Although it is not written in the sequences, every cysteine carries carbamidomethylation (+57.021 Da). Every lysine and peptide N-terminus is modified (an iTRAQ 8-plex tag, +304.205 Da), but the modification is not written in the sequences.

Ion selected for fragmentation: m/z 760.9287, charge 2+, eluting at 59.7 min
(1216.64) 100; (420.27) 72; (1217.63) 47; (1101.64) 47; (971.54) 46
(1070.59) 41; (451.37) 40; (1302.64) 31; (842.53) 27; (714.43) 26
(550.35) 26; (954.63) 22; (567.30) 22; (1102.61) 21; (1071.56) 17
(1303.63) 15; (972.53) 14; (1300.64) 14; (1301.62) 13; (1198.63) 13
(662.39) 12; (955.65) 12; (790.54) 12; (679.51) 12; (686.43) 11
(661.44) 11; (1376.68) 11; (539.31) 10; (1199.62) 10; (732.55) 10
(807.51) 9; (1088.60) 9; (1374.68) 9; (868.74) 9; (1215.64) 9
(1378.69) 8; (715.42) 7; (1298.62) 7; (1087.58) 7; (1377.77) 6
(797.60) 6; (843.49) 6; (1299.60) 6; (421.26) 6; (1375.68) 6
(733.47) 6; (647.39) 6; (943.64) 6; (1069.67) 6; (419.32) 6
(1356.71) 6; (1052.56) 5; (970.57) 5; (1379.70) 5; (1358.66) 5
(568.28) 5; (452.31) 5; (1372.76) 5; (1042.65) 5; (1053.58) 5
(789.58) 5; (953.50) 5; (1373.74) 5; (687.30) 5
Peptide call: DFFQEVK
Est. probability: 0.99
Calculated monoisotopic mass: 1519.8496 Da; Error: -4.4 ppm; Intensity explained: 58%; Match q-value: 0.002; Measured neutral mass: 1519.843 Da
Interpreted peaks: 451.37 [y1+], 550.35 [y2+], 679.51 [y3+], 807.51 [y4+], 954.63 [y5+], 1101.64 [y6+], 420.27 [b1+], 567.30 [b2+], 714.43 [b3+], 842.53 [b4+], 971.54 [b5+], 1070.59 [b6+], 661.44 [y3-H2O+], 662.39 [y3-NH3+], 789.58 [y4-H2O+], 790.54 [y4-NH3+], 953.50 [b5-H2O+], 1052.56 [b6-H2O+], 539.31 [a2+], 686.43 [a3+], 1042.65 [a6+], 421.26 [b1+ iso1], 452.31 [y1+ iso1], 568.28 [b2+ iso1], 715.42 [b3+ iso1], 843.49 [b4+ iso1], 955.65 [y5+ iso1], 972.53 [b5+ iso1], 1071.56 [b6+ iso1], 1102.61 [y6+ iso1]

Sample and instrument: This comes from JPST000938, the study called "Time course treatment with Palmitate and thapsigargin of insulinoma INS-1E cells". organism=Rattus rattus. The sample: material: INS-1E insulinoma cells; strain: INS-1E. The enzyme used for digestion was trypsin. Spectra were acquired by CID fragmentation; the instrument was LTQ Orbitrap Velos. Fragment m/z values are accurate only to about 0.5.